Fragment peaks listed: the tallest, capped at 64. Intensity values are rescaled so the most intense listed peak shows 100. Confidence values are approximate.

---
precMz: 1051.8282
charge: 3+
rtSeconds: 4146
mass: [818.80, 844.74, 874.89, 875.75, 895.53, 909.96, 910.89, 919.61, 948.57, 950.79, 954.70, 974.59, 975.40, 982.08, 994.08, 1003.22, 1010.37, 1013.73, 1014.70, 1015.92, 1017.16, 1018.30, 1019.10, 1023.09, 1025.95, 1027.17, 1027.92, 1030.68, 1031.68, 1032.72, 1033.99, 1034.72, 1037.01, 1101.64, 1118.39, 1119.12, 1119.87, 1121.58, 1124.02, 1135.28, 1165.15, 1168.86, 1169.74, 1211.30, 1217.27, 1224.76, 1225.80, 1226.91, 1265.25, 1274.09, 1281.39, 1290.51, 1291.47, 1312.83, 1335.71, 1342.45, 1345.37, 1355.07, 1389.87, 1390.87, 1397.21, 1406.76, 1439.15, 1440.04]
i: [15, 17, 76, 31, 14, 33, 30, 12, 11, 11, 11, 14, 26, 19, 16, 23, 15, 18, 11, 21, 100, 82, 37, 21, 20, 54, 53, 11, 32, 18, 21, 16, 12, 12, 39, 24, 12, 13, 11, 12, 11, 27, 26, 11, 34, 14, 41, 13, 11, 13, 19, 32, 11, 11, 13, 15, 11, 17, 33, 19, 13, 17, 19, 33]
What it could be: {"FEVAQ(+0.98)ELTLSSEAPQEADSFM(+15.99)GVESGHIK": 0.45, "FEVAQELTLSSEAPQ(+0.98)EADSFM(+15.99)GVESGHIK": 0.05, "FEVAQELTLSSEAPQEADSFM(+15.99)GVESGHIK as its M+1 isotope": 0.05}
Fragment assignments, taking the likeliest candidate: 874.89 y16²⁺; 909.96 y17²⁺; 1118.39 y21²⁺; 1168.86 y22²⁺; 1389.87 y26²⁺; 1335.71 b12; 1406.76 b13; 1101.64 b10-H2O

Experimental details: The biological material was derived from Mus musculus. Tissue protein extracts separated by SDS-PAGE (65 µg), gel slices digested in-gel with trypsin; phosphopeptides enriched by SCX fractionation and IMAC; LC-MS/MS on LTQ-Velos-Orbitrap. Sample conditions: run type: fraction series; material: brain; extract: whole proteome, in-gel tryptic digest; fraction: 2. The sample was digested using trypsin. Fragmentation technique: CID. Fragment m/z values are accurate only to about 0.5.